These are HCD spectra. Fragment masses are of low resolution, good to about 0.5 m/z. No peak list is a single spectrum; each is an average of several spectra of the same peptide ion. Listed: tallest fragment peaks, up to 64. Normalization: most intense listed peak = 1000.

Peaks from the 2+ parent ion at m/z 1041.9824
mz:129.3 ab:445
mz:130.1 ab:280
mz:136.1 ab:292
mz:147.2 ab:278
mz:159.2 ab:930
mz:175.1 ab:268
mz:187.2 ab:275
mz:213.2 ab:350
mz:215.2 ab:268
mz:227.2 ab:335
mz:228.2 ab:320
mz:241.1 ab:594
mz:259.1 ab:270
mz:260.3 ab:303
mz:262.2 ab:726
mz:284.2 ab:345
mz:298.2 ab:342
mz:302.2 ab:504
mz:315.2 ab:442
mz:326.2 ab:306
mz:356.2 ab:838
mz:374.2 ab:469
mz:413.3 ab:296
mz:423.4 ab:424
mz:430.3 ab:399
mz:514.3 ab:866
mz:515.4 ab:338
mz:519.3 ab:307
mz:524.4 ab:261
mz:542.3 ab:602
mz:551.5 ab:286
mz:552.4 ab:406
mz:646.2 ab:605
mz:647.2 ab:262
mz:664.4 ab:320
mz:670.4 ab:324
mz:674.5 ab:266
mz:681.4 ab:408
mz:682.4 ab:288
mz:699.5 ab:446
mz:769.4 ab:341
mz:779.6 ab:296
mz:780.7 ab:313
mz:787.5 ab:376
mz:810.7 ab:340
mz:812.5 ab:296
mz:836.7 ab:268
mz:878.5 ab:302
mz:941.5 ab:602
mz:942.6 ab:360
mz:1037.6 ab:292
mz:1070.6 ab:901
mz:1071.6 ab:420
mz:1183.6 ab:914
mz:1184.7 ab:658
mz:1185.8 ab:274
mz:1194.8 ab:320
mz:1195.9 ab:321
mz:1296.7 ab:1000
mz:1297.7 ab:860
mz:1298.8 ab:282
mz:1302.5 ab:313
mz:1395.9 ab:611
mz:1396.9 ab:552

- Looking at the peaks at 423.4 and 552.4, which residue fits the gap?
  The gap comes to 129.0. The residue that fits is glutamate (E), residue mass 129.0.

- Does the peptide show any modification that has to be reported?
  None to report.

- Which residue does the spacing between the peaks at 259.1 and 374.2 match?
  Observed 115.1, residue mass 115.0, matched to aspartate (D).

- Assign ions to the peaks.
    147.2 y1 +K
  260.3 y2 +I
  423.4 y3 +Y
  552.4 y4 +E
  681.4 y5 +E
  941.5 y7 +ME
  1070.6 y8 +E
  1183.6 y9 +L
  1296.7 y10 +L
  1395.9 y11 +V
  259.1 b2 +EE
  374.2 b3 +D
  787.5 b6 +WQV
  356.2 b3-H2O
  542.3 b4-H2O
  670.4 b5-H2O
  769.4 b6-H2O
  136.1 Y immonium
  159.2 W immonium
  942.6 y7 isotope
  1071.6 y8 isotope
  1184.7 y9 isotope
  1297.7 y10 isotope
  1396.9 y11 isotope

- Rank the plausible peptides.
  EEDWQVLLEMEEEYIK [0.99]

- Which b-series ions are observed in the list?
  b2, b3 and b6.

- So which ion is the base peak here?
  The ion at m/z 1296.7 is y10, corresponding to the last 10 residues (LLEMEEEYIK), charge 1+.

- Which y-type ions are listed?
  y1, y2, y3, y4, y5, y7, y8, y9, y10 and y11.